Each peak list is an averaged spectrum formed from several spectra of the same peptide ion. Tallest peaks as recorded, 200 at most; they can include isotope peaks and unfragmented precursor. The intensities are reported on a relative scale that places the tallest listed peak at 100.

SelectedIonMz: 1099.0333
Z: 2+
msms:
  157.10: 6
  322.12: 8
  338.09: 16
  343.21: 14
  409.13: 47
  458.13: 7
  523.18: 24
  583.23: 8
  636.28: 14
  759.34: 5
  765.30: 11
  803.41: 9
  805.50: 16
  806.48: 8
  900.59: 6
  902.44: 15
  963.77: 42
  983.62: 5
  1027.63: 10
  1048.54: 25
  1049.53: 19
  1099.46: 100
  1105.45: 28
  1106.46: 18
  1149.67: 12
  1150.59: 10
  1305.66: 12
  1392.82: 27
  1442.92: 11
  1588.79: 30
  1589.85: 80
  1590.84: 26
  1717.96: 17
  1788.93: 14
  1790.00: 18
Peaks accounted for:
y4	523.18
y5	636.28
y6	765.30
y8	1048.54
y9	1105.45
y11	1305.66
y12	1392.82
y14	1588.79
y15	1717.96
y16	1788.93
y17++	963.77
b4	409.13
b8	805.50
b12	1149.67
b8 M+1	806.48
y8 M+1	1049.53
y9 M+1	1106.46
b12 M+1	1150.59
y16 M+1	1790.00
Putative peptide: SAIHAEPVSSIGPWELC(cam)TDK
Assignment confidence: 99%
Mods: carbamidomethylation on C17
Molecular formula: C96H149N25O32S
Explained intensity: 55%
Bond coverage: 11 of 19

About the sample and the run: Sample species: Zea mays. Fragmentation: HCD. Expect fragment mass errors of up to 0.5 m/z.